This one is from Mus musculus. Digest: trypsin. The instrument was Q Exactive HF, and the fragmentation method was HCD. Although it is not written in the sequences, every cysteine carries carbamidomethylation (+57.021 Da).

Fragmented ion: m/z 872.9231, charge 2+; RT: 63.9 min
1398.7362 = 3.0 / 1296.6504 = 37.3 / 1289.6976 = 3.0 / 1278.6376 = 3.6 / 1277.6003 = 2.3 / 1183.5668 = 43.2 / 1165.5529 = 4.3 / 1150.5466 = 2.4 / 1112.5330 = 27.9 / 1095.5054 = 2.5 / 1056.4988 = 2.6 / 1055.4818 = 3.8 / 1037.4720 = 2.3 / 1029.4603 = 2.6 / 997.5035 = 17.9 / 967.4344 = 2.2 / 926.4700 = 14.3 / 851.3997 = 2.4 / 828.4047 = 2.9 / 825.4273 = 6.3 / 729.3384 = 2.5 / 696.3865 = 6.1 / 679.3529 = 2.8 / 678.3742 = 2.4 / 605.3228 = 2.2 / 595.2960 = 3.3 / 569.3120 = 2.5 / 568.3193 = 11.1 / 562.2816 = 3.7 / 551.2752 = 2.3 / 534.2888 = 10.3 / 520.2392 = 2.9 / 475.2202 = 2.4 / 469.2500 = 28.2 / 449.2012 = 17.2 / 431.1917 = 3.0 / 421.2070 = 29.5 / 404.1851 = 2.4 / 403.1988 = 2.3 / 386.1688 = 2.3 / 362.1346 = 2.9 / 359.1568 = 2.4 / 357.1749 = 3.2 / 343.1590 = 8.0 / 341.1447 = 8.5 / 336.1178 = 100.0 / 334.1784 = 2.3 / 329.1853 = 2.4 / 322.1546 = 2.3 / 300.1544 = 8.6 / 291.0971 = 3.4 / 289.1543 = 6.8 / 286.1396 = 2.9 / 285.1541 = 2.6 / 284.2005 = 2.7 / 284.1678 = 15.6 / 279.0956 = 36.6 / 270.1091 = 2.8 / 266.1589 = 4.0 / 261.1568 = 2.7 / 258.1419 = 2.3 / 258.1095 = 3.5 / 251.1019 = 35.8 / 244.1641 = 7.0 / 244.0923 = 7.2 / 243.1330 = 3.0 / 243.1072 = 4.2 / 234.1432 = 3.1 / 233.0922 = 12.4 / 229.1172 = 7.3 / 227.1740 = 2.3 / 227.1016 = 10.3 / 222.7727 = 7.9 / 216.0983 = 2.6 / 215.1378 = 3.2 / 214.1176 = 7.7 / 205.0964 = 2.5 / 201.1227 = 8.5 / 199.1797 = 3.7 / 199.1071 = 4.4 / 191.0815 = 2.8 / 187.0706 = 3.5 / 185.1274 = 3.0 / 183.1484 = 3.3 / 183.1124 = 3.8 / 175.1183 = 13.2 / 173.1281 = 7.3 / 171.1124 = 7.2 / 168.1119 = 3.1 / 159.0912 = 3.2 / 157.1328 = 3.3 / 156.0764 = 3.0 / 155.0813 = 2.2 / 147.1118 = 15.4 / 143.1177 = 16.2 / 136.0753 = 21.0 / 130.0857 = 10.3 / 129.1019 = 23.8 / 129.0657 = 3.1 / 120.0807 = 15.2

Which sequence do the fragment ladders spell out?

The 2+ precursor ion, m/z 872.9231, has neutral mass 1743.832 Da.

Reading the y ions from the C-terminus, with water plus a proton (19.018) as the start:
y1 147.1118: +128.0940 = K
y2 284.1678: +137.0560 = H
y4 469.2500: +185.0822 = maybe A + N, or G + Q; order not shown
y5 568.3193: +99.0693 = V
y6 696.3865: +128.0672 = Q
y7 825.4273: +129.0408 = E
y8 926.4700: +101.0427 = T
y9 997.5035: +71.0335 = A
y10 1112.5330: +115.0295 = D
y11 1183.5668: +71.0338 = A
y12 1296.6504: +113.0836 = L/I
Step from the last y ion to MH+: 448.19 = a gap (residues unknown)

In the b series, reading runs from the N-terminus and begins at a proton (1.007):
b2 279.0956: +278.0883 = maybe D + Y, or M + M(+15.99); order not shown
b3 336.1178: +57.0222 = G
b4 449.2012: +113.0834 = L/I
b5 562.2816: +113.0804 = L/I

Partial sequence: [gap 278.0883]GLLADATEQV[gap 185.0822]HK. Leu and Ile weigh the same, so both are written L.

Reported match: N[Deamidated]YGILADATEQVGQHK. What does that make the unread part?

Gap 278.0883 -> N[Deamidated]Y (278.090)
Gap 185.0822 -> GQ (185.080)
The peptide's calculated mass is 1743.843 Da.

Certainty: 98%
Peak labels:
129.1019,y1-H2O+
130.0857,y1-NH3+
136.0753,imm. Y
143.1177,internal GI-CO
147.1118,y1+
157.1328,internal LA-CO
171.1124,internal GI
185.1274,internal LA
187.0706,internal AD
199.1797,internal IL-CO
227.1740,internal IL
251.1019,a2+
258.1095,internal EQ
266.1589,y2-H2O+
279.0956,b2+
284.1678,y2+
285.1541,internal QVG
300.1544,internal LAD
336.1178,b3+
341.1447,internal TEQ-H2O
357.1749,internal EQV
359.1568,internal TEQ
421.2070,a4+
431.1917,b4-H2O+
449.2012,b4+
469.2500,y4+
534.2888,a5+
562.2816,b5+
568.3193,y5+
679.3529,y6-NH3+
696.3865,y6+
825.4273,y7+
926.4700,y8+
997.5035,y9+
1095.5054,y10-NH3+
1112.5330,y10+
1165.5529,y11-H2O+
1183.5668,y11+
1278.6376,y12-H2O+
1296.6504,y12+